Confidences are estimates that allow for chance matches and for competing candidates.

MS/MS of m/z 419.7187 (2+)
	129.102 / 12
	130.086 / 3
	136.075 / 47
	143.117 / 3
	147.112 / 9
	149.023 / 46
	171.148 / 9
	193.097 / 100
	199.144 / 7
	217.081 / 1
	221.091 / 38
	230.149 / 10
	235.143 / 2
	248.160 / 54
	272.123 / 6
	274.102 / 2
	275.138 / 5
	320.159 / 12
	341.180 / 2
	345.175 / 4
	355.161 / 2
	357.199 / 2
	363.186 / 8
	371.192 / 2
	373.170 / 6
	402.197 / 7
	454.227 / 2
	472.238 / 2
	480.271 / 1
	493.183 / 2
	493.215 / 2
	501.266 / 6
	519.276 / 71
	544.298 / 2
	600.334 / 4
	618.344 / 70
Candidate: GYVVGDTK
ID confidence: 95%
Modified residues: none | Formula: C37H59N9O13 | Precursor mass error: -0.5 ppm | Explained intensity: 87% | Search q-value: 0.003 | From protein: Elongation factor 1-alpha (SS50377_16931, V6LHU9) | Species: Spironucleus salmonicida | Precursor neutral mass: 837.423 Da | Order taken from the database: G1-Y2, V4-G5
Peak labels:
	129.102 / 12 "y1-H2O"
	130.086 / 3 "y1-NH3"
	136.075 / 47 "Y immonium"
	143.117 / 3 "?"
	147.112 / 9 "y1"
	149.023 / 46 "?"
	171.148 / 9 "internal VV-CO"
	193.097 / 100 "a2"
	199.144 / 7 "internal VV"
	217.081 / 1 "internal DT"
	221.091 / 38 "b2"
	230.149 / 10 "y2-H2O"
	235.143 / 2 "?"
	248.160 / 54 "y2"
	272.123 / 6 "internal VGD"
	274.102 / 2 "internal GDT"
	275.138 / 5 "?"
	320.159 / 12 "b3"
	341.180 / 2 "?"
	345.175 / 4 "y3-H2O"
	355.161 / 2 "?"
	357.199 / 2 "?"
	363.186 / 8 "y3"
	371.192 / 2 "internal VVGD"
	373.170 / 6 "internal VGDT"
	402.197 / 7 "y4-H2O"
	454.227 / 2 "?"
	472.238 / 2 "?"
	480.271 / 1 "?"
	493.183 / 2 "?"
	493.215 / 2 "?"
	501.266 / 6 "y5-H2O"
	519.276 / 71 "y5"
	544.298 / 2 "?"
	600.334 / 4 "y6-H2O"
	618.344 / 70 "y6"

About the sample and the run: The sample under study is from Spironucleus salmonicida. Recorded for this sample: extract: native anti-HA co-immunoprecipitation eluate. Protease: trypsin. Instrument = Orbitrap Fusion Lumos.